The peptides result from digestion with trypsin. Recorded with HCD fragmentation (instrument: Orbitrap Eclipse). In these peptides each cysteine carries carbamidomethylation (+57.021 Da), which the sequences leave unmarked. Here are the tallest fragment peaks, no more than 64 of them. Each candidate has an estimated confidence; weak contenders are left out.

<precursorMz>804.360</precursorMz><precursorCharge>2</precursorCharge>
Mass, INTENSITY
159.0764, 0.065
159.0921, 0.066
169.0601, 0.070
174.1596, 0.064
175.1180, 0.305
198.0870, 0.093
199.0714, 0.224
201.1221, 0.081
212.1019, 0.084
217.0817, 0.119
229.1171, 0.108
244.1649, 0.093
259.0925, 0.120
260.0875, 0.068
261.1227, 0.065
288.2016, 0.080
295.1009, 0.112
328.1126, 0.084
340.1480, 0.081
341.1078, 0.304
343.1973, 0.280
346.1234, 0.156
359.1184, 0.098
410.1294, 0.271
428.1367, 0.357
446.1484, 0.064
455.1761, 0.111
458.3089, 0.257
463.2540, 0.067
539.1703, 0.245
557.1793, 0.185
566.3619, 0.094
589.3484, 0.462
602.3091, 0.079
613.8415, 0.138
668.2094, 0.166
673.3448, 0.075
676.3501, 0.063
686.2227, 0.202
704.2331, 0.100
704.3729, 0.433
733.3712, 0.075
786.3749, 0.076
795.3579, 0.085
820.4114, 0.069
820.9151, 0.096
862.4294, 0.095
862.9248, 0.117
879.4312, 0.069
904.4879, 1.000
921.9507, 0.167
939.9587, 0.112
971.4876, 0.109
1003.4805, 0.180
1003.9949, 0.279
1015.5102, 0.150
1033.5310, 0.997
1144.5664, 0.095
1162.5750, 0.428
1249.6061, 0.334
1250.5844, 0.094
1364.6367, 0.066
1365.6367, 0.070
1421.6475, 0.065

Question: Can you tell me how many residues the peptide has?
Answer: Number of residues: 15.

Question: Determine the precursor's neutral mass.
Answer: It comes to 1606.705 Da, via (m/z − 1.00728) × 2.

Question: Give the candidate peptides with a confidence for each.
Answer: EGGDSEEVTDMGLIR
P(correct): 99%

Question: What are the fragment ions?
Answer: 175.1180 y1 | 288.2016 y2 | 458.3089 y4 | 589.3484 y5 | 704.3729 y6 | 904.4879 y8 | 1033.5310 y9 | 1162.5750 y10 | 1249.6061 y11 | 1364.6367 y12 | 1421.6475 y13 | 359.1184 b4 | 446.1484 b5 | 704.2331 b7 | 1015.5102 y9-H2O | 1144.5664 y10-H2O | 169.0601 b2-H2O | 341.1078 b4-H2O | 428.1367 b5-H2O | 557.1793 b6-H2O | 686.2227 b7-H2O | 159.0764 a2 | 795.3579 precursor-H2O++ | 199.0714 internal SE-H2O | 201.1221 internal VT | 217.0817 internal SE | 229.1171 internal EV | 259.0925 internal EE | 260.0875 internal GDS | 328.1126 internal SEE-H2O | 346.1234 internal SEE | 1365.6367 y12 13C

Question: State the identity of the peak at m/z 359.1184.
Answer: At m/z 359.1184: b4, corresponding to the first 4 residues (EGGD), charge 1+.

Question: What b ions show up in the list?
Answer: b4, b5 and b7.

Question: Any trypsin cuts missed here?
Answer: The peptide contains none.